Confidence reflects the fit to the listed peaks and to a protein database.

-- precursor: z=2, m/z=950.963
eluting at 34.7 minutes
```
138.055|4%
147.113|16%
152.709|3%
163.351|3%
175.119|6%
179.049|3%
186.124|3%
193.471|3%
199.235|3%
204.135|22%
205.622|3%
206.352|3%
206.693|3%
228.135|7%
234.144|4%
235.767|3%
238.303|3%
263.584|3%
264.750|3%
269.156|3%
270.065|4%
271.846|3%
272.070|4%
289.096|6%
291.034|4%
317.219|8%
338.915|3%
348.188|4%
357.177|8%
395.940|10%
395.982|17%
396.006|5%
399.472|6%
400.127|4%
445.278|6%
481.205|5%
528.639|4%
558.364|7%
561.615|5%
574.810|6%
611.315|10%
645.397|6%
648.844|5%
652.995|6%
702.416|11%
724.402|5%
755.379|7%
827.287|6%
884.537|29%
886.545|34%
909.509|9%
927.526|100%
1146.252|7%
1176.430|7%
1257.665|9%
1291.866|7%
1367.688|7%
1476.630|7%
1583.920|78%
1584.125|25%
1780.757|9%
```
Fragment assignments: y1 147.113 | y2 204.135 | y3 317.219 | y4 445.278 | y5 558.364 | y6 645.397 | y7 702.416 | y9 927.526 | b2 228.135 | b3 357.177 | y2-18 186.124 | y9-18 909.509 | y13-17 1367.688 | int(PQGSLQ) 611.315
Putative peptide: LNEC[+57.0215]QSNQPQGSLQIGK
Chance of being right: 99%
PTMs: carbamidomethylation on C4; Chemical formula: C77H129N25O29S; Bonds covered: 10 of 16; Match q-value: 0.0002

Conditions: In terms of species, the sample is from Schistosoma mansoni. Experimental condition: material: esophageal fragment; time: adult, 45 days after mouse infection. Peptides were generated by digestion with trypsin.